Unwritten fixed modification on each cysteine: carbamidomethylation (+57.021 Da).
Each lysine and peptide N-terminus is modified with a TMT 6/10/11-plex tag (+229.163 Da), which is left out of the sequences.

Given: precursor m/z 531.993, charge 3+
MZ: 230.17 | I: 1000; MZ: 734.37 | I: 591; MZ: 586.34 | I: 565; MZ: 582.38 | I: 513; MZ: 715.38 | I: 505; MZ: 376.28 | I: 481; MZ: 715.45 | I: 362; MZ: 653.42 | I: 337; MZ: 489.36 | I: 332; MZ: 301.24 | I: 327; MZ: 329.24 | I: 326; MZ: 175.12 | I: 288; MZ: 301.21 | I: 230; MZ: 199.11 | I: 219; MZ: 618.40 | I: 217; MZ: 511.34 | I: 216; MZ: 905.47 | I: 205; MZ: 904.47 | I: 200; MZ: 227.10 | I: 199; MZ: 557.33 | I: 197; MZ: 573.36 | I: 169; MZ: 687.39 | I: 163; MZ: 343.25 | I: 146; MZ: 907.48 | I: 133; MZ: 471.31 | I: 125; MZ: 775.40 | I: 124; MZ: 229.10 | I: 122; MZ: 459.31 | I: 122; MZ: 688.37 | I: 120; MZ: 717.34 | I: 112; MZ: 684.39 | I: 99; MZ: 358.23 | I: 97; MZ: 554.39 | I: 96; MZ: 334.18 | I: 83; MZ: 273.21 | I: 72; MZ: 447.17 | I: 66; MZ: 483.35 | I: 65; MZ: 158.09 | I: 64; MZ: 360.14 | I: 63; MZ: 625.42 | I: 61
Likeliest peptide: APIAAPEPELK (99%)
Mods: only the fixed ones | Chemical formula: C68[13C]8H126N14[15N]2O20 | Calculated monoisotopic mass: 1592.9543 Da | Matched intensity: 43% | Bonds covered: 8 of 10 | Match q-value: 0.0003 | Order not fixed by the main ion series: P2-I3, P6-E7
Fragment annotation: 230.17 (whole tag), 273.21 (a1), 301.21 (b1), 358.23 (y4++), 376.28 (y1), 483.35 (a3), 489.36 (y2), 511.34 (b3), 554.39 (a4), 582.38 (b4), 618.40 (y3), 625.42 (a5), 653.42 (b5), 715.45 (y4)
Looks chimeric with: VPMMSLR/2 at m/z 531.80, with 175.12 (y1), 557.33 (b3), 688.37 (b4), 734.37 (y6), 775.40 (b5)

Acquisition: The sample was obtained from Sus scrofa domesticus. The study compares lung proteomes of control pigs and pigs that breathed hydrogen sulfide, using this as a test case for MS2, SPS-MS3 and real-time-search MS3 acquisition of TMT-labelled peptides. All conditions are pooled in one TMT 11-plex, so each run holds a mix of control and H2S samples and differs only in acquisition method. Sample details: material: lung tissue; tmt mix: control and hydrogen sulfide inhalation lung samples; fraction: fraction 4. Proteolysis: trypsin. MS2 spectra: HCD, acquired on Orbitrap Fusion Lumos.